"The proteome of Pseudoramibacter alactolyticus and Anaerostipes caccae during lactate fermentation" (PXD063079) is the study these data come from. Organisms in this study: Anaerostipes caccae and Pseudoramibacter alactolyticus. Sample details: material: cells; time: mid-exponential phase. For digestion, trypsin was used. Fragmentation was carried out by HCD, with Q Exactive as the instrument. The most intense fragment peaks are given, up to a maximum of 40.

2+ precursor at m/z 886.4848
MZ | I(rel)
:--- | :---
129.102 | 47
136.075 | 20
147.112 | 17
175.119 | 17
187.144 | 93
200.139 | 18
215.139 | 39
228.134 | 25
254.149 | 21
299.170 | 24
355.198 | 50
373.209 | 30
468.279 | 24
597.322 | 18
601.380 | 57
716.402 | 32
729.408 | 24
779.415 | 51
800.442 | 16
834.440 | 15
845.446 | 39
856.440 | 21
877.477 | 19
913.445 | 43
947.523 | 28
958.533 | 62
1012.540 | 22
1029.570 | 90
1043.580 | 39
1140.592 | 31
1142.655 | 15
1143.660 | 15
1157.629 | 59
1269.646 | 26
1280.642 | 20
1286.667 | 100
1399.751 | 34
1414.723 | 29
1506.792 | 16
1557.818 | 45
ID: TIGTIEQALEDLRQGK (99%)
Chemical formula: C75H130N22O27
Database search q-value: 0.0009
Protein: Riboflavin biosynthesis protein RibBA (ribB, E6MEE4)
Position in protein: 4-19
Order not fixed by the main ion series: T1-I2, G3-T4, L12-G15
Peak labels:
* 147.112 = y1
* 601.380 = y5
* 716.402 = y6
* 845.446 = y7
* 958.533 = y8
* 1029.570 = y9
* 1157.629 = y10
* 1286.667 = y11
* 1399.751 = y12
* 1557.818 = y14
* 779.415 = y14++
* 215.139 = b2
* 373.209 = b4
* 129.102 = y1-H2O
* 1012.540 = y9-NH3
* 1140.592 = y10-NH3
* 1269.646 = y11-NH3
* 254.149 = b3-H2O
* 355.198 = b4-H2O
* 468.279 = b5-H2O
* 597.322 = b6-H2O
* 187.144 = a2
* 877.477 = parent-H2O++